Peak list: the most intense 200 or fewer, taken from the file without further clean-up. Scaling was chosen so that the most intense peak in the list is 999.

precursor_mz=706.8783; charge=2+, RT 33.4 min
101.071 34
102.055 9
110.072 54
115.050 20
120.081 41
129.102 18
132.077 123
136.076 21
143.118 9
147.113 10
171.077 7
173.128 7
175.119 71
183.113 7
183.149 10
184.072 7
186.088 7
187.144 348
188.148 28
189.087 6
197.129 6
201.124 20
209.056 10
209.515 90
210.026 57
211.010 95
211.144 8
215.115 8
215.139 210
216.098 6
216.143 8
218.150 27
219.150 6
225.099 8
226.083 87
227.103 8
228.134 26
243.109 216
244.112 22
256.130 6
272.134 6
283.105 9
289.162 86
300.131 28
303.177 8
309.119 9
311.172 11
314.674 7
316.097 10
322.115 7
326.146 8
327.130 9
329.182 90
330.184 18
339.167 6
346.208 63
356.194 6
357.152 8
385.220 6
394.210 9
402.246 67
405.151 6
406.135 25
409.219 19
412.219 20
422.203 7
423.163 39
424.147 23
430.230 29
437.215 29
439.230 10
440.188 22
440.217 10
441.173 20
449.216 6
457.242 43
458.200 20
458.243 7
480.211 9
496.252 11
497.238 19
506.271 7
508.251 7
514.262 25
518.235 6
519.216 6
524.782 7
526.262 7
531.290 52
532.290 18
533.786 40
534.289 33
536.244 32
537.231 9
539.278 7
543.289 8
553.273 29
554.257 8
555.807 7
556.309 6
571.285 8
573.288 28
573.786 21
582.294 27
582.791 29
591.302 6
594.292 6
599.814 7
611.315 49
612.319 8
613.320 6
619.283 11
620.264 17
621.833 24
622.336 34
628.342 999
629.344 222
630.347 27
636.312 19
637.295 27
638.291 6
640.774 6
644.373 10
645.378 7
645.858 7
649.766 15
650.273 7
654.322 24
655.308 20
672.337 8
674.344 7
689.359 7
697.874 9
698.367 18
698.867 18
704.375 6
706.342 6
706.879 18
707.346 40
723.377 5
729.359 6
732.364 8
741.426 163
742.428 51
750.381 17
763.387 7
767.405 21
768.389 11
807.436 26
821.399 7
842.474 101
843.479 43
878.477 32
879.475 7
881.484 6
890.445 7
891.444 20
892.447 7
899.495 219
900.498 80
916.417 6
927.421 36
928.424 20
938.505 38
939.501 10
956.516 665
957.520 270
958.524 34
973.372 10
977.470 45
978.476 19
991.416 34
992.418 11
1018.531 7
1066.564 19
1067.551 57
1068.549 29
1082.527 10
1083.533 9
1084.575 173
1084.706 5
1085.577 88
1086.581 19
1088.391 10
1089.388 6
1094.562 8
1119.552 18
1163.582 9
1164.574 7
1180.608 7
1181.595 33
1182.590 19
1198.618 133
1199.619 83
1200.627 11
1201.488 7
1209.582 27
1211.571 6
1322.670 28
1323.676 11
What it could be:
1. TLNQGGTIPEINR | 99%
Molecular formula: C59H101N19O21; Calculated monoisotopic mass: 1411.7419 Da; Explained intensity: 72%; Bonds covered: 11 of 12; Source protein: Sll0752 protein (sll0752, Q55627); Taxon: Synechocystis sp.; Observed mass: 1411.742 Da; Order not fixed by the main ion series: T1-L2
Annotated peaks: y5 (628.342) | y9 (956.516) | a2 (187.144) | y9 iso1 (957.520) | y5 iso1 (629.344) | y8 (899.495) | internal NQ (243.109) | b2 (215.139) | y10 (1084.575) | y6 (741.426) | y11 (1198.618) | y7 (842.474) | b3 (329.182) | y10 iso1 (1085.577) | y2 (289.162) | y11 iso1 (1199.619) | y8 iso1 (900.498) | y1 (175.119) | y3 (402.246) | y10-NH3 (1067.551) | y4 (531.290) | y6 iso1 (742.428) | y5-NH3 (611.315) | b4 (457.242) | y7 iso1 (843.479) | y10-H2O²⁺ (533.786) | y9-H2O (938.505) | y9 iso2 (958.524) | imm(Q) (101.071) | y10-H2O²⁺ iso1 (534.289) | y11-NH3 (1181.595) | y10-NH3 iso1 (1068.549) | b6-H2O (553.273) | a2 iso1 (188.148) | internal NQG (300.131) | y5 iso2 (630.347) | internal LN (228.134) | b5 (514.262) | b7-H2O (654.322) | internal NQ iso1 (244.112) | b8-H2O (767.405) | internal GG (115.050) | b7-NH3 (655.308) | y10-H2O (1066.564) | y11-NH3 iso1 (1182.590) | y10 iso2 (1086.581) | b5-NH3 (497.238) | precursor-NH3²⁺ (698.367) | b3 iso1 (330.184) | precursor²⁺ (706.879) | y4 iso1 (532.290) | precursor-NH3²⁺ iso1 (698.867) | y11 iso2 (1200.627) | b5-H2O (496.252) | b3-H2O (311.172) | b8-NH3 (768.389) | b4-NH3 (440.217) | internal IP-CO (183.149) | b4-H2O (439.230) | y9-H2O iso1 (939.501) | precursor-H2O²⁺ (697.874) | imm(E) (102.055) | y5-NH3 iso1 (612.319) | b2 iso1 (216.143) | a6 (543.289) | b6-NH3 (554.257) | b6 (571.285) | internal PE (227.103) | internal NQGG (357.152) | b7 (672.337) | internal IP (211.144) | internal NQ-CO (215.115) | b4 iso1 (458.243) | y11-H2O (1180.608) | y11²⁺ (599.814) | internal QG (186.088) | y2-NH3 (272.134) | internal GGT (216.098) | y5-NH3 iso2 (613.320) | y8-H2O (881.484) | y11-NH3²⁺ (591.302) | internal LNQ (356.194) | b2-H2O (197.129) | y3-NH3 (385.220)
Likely co-fragmented peptide: ADIHPTWYPDAK, 2+, precursor 707.34. Ions: y1 (147.113) | y2 (218.150) | y4 (430.230) | b4 (437.215) | b7 (821.399) | y8 (977.470)

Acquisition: The sample was taken from Synechocystis sp. PCC 6803 substr. GT-I. Recorded for this sample: strain: PCC 6803 substrain GT-I; material: cells; medium: BG-11; setting: turbidostat photobioreactor, artificial day-night light regime, 7% CO2. The sample was digested using trypsin. Recorded with HCD fragmentation (instrument: Q Exactive HF).